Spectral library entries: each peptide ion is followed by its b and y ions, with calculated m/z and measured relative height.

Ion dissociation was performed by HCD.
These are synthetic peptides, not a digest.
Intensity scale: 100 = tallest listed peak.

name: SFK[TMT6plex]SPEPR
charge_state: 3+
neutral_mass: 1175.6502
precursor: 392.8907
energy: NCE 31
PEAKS
Mz:175.119, rel_int:15, id:y(1)
Mz:235.108, rel_int:21, id:b(2)
Mz:249.637, rel_int:25, id:y(4)++
Mz:272.172, rel_int:100, id:y(2)
Mz:293.153, rel_int:4, id:y(5)++
Mz:296.686, rel_int:15, id:b(3)++
Mz:401.214, rel_int:9, id:y(3)
Mz:471.782, rel_int:61, id:y(6)++
Mz:498.267, rel_int:72, id:y(4)
Mz:545.316, rel_int:4, id:y(7)++
Mz:585.299, rel_int:41, id:y(5)
Mz:592.366, rel_int:22, id:b(3)
Mz:679.398, rel_int:5, id:b(4)

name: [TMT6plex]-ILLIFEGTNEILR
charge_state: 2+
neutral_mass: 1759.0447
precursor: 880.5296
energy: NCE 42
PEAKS
Mz:175.119, rel_int:54, id:y(1)
Mz:288.203, rel_int:9, id:y(2)
Mz:343.254, rel_int:100, id:b(1)
Mz:401.287, rel_int:21, id:y(3)
Mz:456.338, rel_int:93, id:b(2)
Mz:530.330, rel_int:6, id:y(4)
Mz:569.422, rel_int:78, id:b(3)
Mz:682.506, rel_int:50, id:b(4)
Mz:802.442, rel_int:40, id:y(7)
Mz:829.575, rel_int:18, id:b(5)
Mz:931.484, rel_int:11, id:y(8)
Mz:958.617, rel_int:13, id:b(6)
Mz:1015.639, rel_int:6, id:b(7)
Mz:1078.553, rel_int:27, id:y(9)
Mz:1116.687, rel_int:3, id:b(8)
Mz:1191.637, rel_int:24, id:y(10)
Mz:1230.729, rel_int:2, id:b(9)
Mz:1304.721, rel_int:21, id:y(11)
Mz:1359.772, rel_int:3, id:b(10)
Mz:1417.805, rel_int:26, id:y(12)

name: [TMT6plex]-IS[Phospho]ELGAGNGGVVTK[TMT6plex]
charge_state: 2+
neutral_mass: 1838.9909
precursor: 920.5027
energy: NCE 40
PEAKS
Mz:343.254, rel_int:61, id:b(1)
Mz:376.276, rel_int:100, id:y(1)
Mz:477.323, rel_int:69, id:y(2)
Mz:510.253, rel_int:5, id:b(2)
Mz:576.392, rel_int:44, id:y(3)
Mz:639.295, rel_int:7, id:b(3)
Mz:675.460, rel_int:7, id:y(4)
Mz:732.482, rel_int:7, id:y(5)
Mz:752.379, rel_int:3, id:b(4)
Mz:789.503, rel_int:17, id:y(6)
Mz:809.401, rel_int:3, id:b(5)
Mz:903.546, rel_int:7, id:y(7)
Mz:960.568, rel_int:10, id:y(8)
Mz:1031.605, rel_int:5, id:y(9)
Mz:1088.626, rel_int:13, id:y(10)
Mz:1201.710, rel_int:5, id:y(11)
Mz:1330.753, rel_int:2, id:y(12)

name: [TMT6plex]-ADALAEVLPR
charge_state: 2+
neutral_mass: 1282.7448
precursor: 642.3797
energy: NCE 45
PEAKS
Mz:175.119, rel_int:99, id:y(1)
Mz:272.172, rel_int:71, id:y(2)
Mz:301.207, rel_int:30, id:b(1)
Mz:385.256, rel_int:16, id:y(3)
Mz:416.234, rel_int:100, id:b(2)
Mz:484.324, rel_int:34, id:y(4)
Mz:487.271, rel_int:59, id:b(3)
Mz:600.355, rel_int:72, id:b(4)
Mz:613.367, rel_int:14, id:y(5)
Mz:671.393, rel_int:67, id:b(5)
Mz:684.404, rel_int:8, id:y(6)
Mz:797.488, rel_int:11, id:y(7)
Mz:800.435, rel_int:97, id:b(6)
Mz:868.525, rel_int:49, id:y(8)
Mz:899.504, rel_int:15, id:b(7)
Mz:983.552, rel_int:9, id:y(9)

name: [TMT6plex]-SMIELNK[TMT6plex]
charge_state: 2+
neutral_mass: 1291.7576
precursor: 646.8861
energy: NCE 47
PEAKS
Mz:317.202, rel_int:100, id:b(1)
Mz:376.276, rel_int:31, id:y(1)
Mz:448.243, rel_int:82, id:b(2)
Mz:490.319, rel_int:25, id:y(2)
Mz:561.327, rel_int:33, id:b(3)
Mz:603.403, rel_int:15, id:y(3)
Mz:690.369, rel_int:43, id:b(4)
Mz:732.445, rel_int:9, id:y(4)
Mz:803.453, rel_int:6, id:b(5)
Mz:845.529, rel_int:3, id:y(5)
Mz:917.496, rel_int:3, id:b(6)
Mz:976.570, rel_int:1, id:y(6)

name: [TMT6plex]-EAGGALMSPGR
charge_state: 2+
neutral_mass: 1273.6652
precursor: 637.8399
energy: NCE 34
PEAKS
Mz:175.119, rel_int:52, id:y(1)
Mz:232.140, rel_int:4, id:y(2)
Mz:329.193, rel_int:51, id:y(3)
Mz:359.213, rel_int:100, id:b(1)
Mz:416.225, rel_int:22, id:y(4)
Mz:430.250, rel_int:35, id:b(2)
Mz:487.271, rel_int:13, id:b(3)
Mz:544.293, rel_int:17, id:b(4)
Mz:547.266, rel_int:14, id:y(5)
Mz:615.330, rel_int:68, id:b(5)
Mz:660.350, rel_int:12, id:y(6)
Mz:728.414, rel_int:75, id:b(6)
Mz:731.387, rel_int:5, id:y(7)
Mz:788.408, rel_int:9, id:y(8)
Mz:845.430, rel_int:30, id:y(9)
Mz:859.455, rel_int:45, id:b(7)
Mz:916.467, rel_int:64, id:y(10)
Mz:946.487, rel_int:47, id:b(8)
Mz:1100.561, rel_int:13, id:b(10)